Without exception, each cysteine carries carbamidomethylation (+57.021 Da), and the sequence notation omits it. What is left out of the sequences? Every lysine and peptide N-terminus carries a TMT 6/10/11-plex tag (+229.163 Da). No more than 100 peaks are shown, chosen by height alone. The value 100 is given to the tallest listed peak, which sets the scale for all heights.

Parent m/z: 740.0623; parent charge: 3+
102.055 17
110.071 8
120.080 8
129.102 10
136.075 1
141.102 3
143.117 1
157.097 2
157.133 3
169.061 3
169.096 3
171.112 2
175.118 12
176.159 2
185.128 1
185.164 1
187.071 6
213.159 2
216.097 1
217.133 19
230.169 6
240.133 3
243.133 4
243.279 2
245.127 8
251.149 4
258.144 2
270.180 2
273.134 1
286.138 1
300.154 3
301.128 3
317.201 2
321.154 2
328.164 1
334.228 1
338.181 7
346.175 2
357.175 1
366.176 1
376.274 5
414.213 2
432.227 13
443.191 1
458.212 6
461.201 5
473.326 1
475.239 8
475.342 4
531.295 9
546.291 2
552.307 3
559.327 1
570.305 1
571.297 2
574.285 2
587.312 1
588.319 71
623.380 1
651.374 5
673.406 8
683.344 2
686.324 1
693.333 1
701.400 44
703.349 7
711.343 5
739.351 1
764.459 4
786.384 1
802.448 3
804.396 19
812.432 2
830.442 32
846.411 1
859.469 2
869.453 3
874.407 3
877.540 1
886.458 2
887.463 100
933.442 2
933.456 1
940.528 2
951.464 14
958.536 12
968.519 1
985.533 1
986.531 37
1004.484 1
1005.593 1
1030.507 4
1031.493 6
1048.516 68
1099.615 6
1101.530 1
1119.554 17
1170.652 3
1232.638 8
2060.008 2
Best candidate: SDVGLEGVLAPFTDLHYR
Probability: 99%
Precursor mass error: +0.8 ppm
Share of listed intensity explained: 92%
Bonds covered: 16 of 17
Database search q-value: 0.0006
Protein match: Rapamycin-insensitive companion of mTOR (NEMVEDRAFT_v1g10046, A7SRE9)
Protein positions: 159-176
Observed mass: 2217.165 Da
Order taken from the database: D14-L15
Peak assignments:
b7 887.463
b4 588.319
y8 1048.516
b5 701.400
b8 986.531
b6 830.442
y6 804.396
int(PF-CO) 217.133
immonium E 102.055
y9 1119.554
y7 951.464
b2 432.227
y1 175.118
a8 958.536
int(VG-CO) 129.102
b3 531.295
y10 1232.638
int(PF) 245.127
a5 673.406
immonium H 110.071
y3 475.239
immonium F 120.080
y2 338.181
y5 703.349
tag ion 230.169
b9 1099.615
y3-NH3 458.212
y8-NH3 1031.493
int(EG) 187.071
int(PFTD) 461.201
int(PFTDLH) 711.343
int(LH) 251.149
y8-H2O 1030.507
int(LE) 243.133
b7-H2O 869.453
int(LA-CO) 157.133
int(AP-CO) 141.102
b10 1170.652
int(GLE) 300.154
int(HY) 301.128
int(AP) 169.096
int(EG-H2O) 169.061
a6 802.448
int(PFT) 346.175
int(VGL) 270.180
b1 317.201
y4-NH3 571.297
y2-NH3 321.154
int(PFTDL) 574.285
a7 859.469
b6-H2O 812.432
int(GL) 171.112
int(VG) 157.097
int(VL) 213.159
b2-H2O 414.213
int(EGV) 286.138
y5-NH3 686.324
b8-H2O 968.519
immonium Y 136.075
y6-H2O 786.384
int(DLH) 366.176
int(LA) 185.128
int(GL-CO) 143.117
y7-H2O 933.456
int(HY-CO) 273.134
int(VL-CO) 185.164
int(GLEG) 357.175
b4-H2O 570.305
int(PFT-H2O) 328.164

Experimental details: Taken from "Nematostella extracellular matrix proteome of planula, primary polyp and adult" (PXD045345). The biological material was derived from Nematostella vectensis. Sample conditions: material: decellularized mesoglea (extracellular matrix). Digestion of the proteins employed trypsin. Spectra from Q Exactive.